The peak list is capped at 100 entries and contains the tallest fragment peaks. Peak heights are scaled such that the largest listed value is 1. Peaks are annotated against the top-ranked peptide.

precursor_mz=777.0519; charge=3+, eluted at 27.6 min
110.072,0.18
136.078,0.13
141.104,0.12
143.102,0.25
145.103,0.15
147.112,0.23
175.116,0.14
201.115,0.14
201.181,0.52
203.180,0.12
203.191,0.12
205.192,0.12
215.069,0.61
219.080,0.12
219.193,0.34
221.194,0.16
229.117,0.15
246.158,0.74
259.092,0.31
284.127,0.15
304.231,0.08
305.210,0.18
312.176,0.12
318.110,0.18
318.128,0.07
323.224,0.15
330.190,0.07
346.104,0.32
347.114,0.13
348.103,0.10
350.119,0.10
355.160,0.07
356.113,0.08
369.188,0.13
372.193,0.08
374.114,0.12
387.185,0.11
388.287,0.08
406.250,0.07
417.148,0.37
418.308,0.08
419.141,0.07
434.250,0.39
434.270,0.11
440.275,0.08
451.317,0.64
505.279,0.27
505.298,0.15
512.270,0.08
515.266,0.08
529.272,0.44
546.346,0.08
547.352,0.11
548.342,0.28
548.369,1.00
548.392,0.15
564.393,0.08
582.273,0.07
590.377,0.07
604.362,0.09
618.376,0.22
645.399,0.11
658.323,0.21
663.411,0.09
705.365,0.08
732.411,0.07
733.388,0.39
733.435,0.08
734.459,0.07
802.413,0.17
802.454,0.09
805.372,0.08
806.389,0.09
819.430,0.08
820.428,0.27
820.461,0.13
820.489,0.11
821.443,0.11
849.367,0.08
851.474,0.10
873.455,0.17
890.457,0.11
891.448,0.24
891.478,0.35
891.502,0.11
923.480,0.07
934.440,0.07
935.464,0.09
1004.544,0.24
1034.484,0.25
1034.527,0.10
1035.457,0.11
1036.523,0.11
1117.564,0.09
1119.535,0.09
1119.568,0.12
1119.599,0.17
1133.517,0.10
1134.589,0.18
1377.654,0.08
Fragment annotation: 451.317 (y1), 548.369 (y2), 663.411 (y3), 434.250 (b1), 505.298 (b2), 618.376 (b3), 820.428 (b5), 891.478 (b6), 1004.544 (b7), 1119.599 (b8), 1377.654 (b10), 645.399 (y3-H2O), 935.464 (y6-NH3), 802.413 (b5-H2O), 873.455 (b6-H2O), 590.377 (a3), 387.185 (int. ALN[Deamidated]S), 305.210 (intact tag)
Match: [iTRAQ8plex]-EALN[Deamidated]SALDEEMSADPK[iTRAQ8plex]
Confidence: 98%
PTMs: an iTRAQ 8-plex tag on the N-terminus, deamidation on N4 and an iTRAQ 8-plex tag on K16
Elemental formula: C84[13C]14H161N23[15N]2O37S
Share of listed intensity explained: 26%
Backbone bonds with an ion: 11 of 15
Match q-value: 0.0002
Neutral mass: 2328.134 Da
Order taken from the database: N4-S5, M11-A13

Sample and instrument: Species of origin: Arachis hypogaea. Sample conditions: run type: fraction series; material: shell; extract: high-pH reversed-phase peptide fraction; itraq channels: mixed treatment conditions. Protein cleavage by trypsin. Analysis was carried out on TripleTOF 5600.